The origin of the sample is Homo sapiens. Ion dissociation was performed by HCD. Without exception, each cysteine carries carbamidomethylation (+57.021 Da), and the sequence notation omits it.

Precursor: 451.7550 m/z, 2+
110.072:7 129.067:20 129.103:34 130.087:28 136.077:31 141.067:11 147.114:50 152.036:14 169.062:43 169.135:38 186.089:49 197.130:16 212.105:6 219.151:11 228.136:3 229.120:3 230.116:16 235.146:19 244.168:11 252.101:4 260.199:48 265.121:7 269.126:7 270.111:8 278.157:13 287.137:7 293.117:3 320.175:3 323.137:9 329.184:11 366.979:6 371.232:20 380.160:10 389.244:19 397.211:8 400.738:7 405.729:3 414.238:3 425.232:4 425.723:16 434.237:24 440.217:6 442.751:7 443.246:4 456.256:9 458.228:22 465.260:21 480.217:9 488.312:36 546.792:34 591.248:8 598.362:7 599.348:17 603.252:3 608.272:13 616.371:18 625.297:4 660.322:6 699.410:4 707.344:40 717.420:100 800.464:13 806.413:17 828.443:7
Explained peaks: 717.420 [y6+], 147.114 [y1+], 186.089 [b2+], 260.199 [y2+], 169.062 [b2-NH3+], 488.312 [y4+], 129.103 [y1-H2O+], 130.087 [y1-NH3+], 458.228 [int TQVE], 371.232 [y3-H2O+], 389.244 [y3+], 616.371 [y5+], 599.348 [y5-NH3+], 230.116 [int QT], 329.184 [int TQV], 270.111 [b3-NH3+], 287.137 [b3+], 598.362 [y5-H2O+], 442.751 [prec-H2O++], 269.126 [b3-H2O+], 212.105 [int QT-H2O], 699.410 [y6-H2O+], 625.297 [b6-H2O+], 443.246 [prec-NH3++], 229.120 [int VE], 414.238 [y7-H2O++], 228.136 [int QV]
Candidate peptides:
#1 GQTQVEIK, 0.99
Mods: none; Precursor error: +9.5 ppm; Bond coverage: 6 of 7; Precursor neutral mass: 901.495 Da